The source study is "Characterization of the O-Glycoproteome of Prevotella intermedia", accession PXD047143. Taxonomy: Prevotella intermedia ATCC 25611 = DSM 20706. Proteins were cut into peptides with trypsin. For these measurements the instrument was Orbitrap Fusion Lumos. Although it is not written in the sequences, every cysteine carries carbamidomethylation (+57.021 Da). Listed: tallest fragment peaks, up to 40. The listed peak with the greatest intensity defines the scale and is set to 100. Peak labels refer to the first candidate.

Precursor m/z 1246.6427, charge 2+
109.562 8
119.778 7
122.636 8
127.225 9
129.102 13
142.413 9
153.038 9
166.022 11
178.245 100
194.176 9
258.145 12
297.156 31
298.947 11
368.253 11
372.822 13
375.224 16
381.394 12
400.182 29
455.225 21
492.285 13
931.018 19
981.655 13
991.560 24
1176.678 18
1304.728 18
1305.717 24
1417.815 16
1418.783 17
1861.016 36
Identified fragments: 375.224 y3; 991.560 y8; 1304.728 y11; 1417.815 y12; 1861.016 y16; 931.018 y16^2+; 400.182 b4; 129.102 y1-18; 258.145 y2-18; 297.156 PAQ internal
Ranked matches:
1. DLNGMTPAQFLEALNKNFIVEK (high)
Modified residues: none | Explained intensity: 40% | Cleavages seen: 6 of 21 | Neutral mass: 2491.271 Da